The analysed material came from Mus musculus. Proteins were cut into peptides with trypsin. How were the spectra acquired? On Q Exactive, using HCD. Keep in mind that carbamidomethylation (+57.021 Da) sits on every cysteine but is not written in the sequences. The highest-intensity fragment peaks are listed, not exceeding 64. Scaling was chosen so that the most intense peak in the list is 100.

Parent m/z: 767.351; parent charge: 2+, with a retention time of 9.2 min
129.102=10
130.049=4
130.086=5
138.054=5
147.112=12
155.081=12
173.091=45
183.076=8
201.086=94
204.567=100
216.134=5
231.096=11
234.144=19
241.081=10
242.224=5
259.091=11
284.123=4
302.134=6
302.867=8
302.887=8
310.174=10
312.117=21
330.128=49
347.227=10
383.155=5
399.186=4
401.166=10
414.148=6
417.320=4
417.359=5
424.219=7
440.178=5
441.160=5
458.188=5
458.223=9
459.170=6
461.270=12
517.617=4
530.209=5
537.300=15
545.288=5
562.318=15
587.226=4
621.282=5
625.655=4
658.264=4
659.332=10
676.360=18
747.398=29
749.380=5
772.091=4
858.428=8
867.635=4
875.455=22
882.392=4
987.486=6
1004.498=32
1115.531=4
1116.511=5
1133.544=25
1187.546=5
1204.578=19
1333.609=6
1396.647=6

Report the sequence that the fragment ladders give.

Precursor record: m/z 767.351 | charge 2+ | neutral mass 1532.687 Da.

From a start of water plus a proton (19.018), the y ions read from the C-terminal end:
y1 147.112: +128.094 = K
y2 234.144: +87.032 = S
y3 347.227: +113.083 = L/I
y4 461.270: +114.043 = N
y5 562.318: +101.048 = T
y6 676.360: +114.042 = N
y7 747.398: +71.038 = A
y8 875.455: +128.057 = Q
y9 1004.498: +129.043 = E
y10 1133.544: +129.046 = E
y11 1204.578: +71.034 = A
y12 1333.609: +129.031 = E
From the last y ion to the whole peptide (MH+): 200.09 = a gap that may be A + E (this step gives no order)

The b series goes from the N-terminus, and its starting value is a proton (1.007):
b2 201.086: +200.079 = a gap that may be A + E (this step gives no order)
b3 330.128: +129.042 = E
b4 401.166: +71.038 = A
b5 530.209: +129.043 = E

Reading, N- to C-terminus: (200.079 Da)EAEEQANTNLSK (unresolved stretches are given as masses). L is written for L/I.

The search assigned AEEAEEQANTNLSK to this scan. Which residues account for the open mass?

The gap of 200.079 is AE, calculated 200.080.
Total: 1532.695 Da calculated, 1532.687 Da from the precursor.

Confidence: 99%
Identified fragments: b2 at 201.09; b3 at 330.13; a2 at 173.09; y9 at 1004.50; y7 at 747.40; y10 at 1133.54; y8 at 875.46; b3-H2O at 312.12; y11 at 1204.58; y2 at 234.14; y6 at 676.36; y5 at 562.32; y1 at 147.11; y4 at 461.27; internal EE-CO at 231.10; internal EE at 259.09; b4 at 401.17; y1-H2O at 129.10; internal EE-H2O at 241.08; y6-NH3 at 659.33; y3 at 347.23; b2-H2O at 183.08; y8-NH3 at 858.43; y12 at 1333.61; internal EEAE at 459.17; a3 at 302.13; b5 at 530.21; b4-H2O at 383.16; y2-H2O at 216.13; internal AEEQ at 458.19; y1-NH3 at 130.09; y10-NH3 at 1116.51; y11-NH3 at 1187.55; y5-NH3 at 545.29; y10-H2O at 1115.53